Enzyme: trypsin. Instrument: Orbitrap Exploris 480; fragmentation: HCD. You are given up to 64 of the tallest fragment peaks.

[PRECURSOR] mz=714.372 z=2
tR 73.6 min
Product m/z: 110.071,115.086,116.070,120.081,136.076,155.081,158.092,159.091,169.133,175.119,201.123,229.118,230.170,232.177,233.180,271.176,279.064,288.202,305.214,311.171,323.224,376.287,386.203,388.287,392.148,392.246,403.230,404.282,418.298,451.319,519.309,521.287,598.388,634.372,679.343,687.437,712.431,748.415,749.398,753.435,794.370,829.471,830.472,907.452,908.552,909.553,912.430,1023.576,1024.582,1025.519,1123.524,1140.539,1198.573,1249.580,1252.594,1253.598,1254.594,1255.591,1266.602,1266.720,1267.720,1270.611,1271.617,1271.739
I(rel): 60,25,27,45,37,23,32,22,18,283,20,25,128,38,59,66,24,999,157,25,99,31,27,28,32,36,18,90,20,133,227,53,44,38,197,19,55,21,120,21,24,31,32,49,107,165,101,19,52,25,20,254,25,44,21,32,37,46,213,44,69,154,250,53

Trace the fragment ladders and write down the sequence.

The neutral mass is 1426.729 Da for the 2+ precursor at m/z 714.372.

The y ions, taken from the C-terminus, build up from water plus a proton (19.018):
y1 175.119: +156.101 = R
y2 288.202: +113.083 = L/I
y3 403.230: +115.028 = D
y5 679.343: +276.113 = a gap (could be E + F, in either order)
y6 794.370: +115.027 = D
y7 907.452: +113.082 = L/I
Interval from the last y ion to the full peptide (MH+): 520.28 = a gap (could be D + T, or E + S, after taking off the terminal +304.21, in either order)

b series, read from the N-terminus, beginning at a proton (1.007):
b1 392.246: +391.239 = S with the terminal +304.21
b2 521.287: +129.041 = E
b3 634.372: +113.085 = L/I
b4 749.398: +115.026 = D
b5 912.430: +163.032 = M(+31.99)
b6 1025.519: +113.089 = L/I
b7 1140.539: +115.020 = D
End of the b ladder to MH+ - H2O: 269.19 = a gap (could be L/I + R, in either order)

The spectrum is assigned to [TMTpro]-SELDM[Dioxidation]LDIR, calculated mass 1426.730 Da. Caveat: nothing in these steps tells L from I.

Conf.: 0.90
Peak labels: 175.119 (y1) | 288.202 (y2) | 403.230 (y3) | 679.343 (y5) | 794.370 (y6) | 907.452 (y7) | 392.246 (b1) | 521.287 (b2) | 634.372 (b3) | 749.398 (b4) | 912.430 (b5) | 1025.519 (b6) | 1140.539 (b7) | 158.092 (y1-17) | 271.176 (y2-17) | 386.203 (y3-17) | 201.123 (int(LD-28)) | 229.118 (int(LD)) | 279.064 (int(DM[Dioxidation])) | 392.148 (int(LDM[Dioxidation])) | 305.214 (intact tag)